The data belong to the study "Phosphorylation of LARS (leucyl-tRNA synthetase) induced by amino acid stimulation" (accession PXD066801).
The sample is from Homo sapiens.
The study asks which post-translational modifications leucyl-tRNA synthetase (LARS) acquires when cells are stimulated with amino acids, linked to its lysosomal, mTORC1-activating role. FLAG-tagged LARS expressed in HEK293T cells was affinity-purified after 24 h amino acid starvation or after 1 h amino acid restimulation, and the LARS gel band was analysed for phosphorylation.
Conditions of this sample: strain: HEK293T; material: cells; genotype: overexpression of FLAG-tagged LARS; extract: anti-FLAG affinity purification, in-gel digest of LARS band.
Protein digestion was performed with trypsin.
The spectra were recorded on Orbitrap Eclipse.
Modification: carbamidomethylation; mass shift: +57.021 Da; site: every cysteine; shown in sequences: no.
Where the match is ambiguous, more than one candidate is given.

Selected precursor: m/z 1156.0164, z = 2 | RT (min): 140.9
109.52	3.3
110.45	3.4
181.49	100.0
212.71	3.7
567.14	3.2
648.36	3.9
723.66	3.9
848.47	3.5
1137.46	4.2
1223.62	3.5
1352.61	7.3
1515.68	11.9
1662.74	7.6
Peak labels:
m/z 648.36: y5
m/z 848.47: y7
m/z 1352.61: y11
m/z 1515.68: y12
m/z 1662.74: y13
Peptide candidates:
* GIESDFFYEDMESLTQMLR, 0.90
Mods: none; Molecular formula: C101H151N23O35S2; Theoretical neutral mass: 2310.0184 Da; Precursor mass error: -0.1 ppm; Bond coverage: 5 of 18; From protein: Interferon-related developmental regulator 1 (IFRD1, O00458); Residues: 299-317; Observed mass: 2310.018 Da; Order not fixed by the main ion series: G1-F6, E9-E12, S13-L14, T15-R19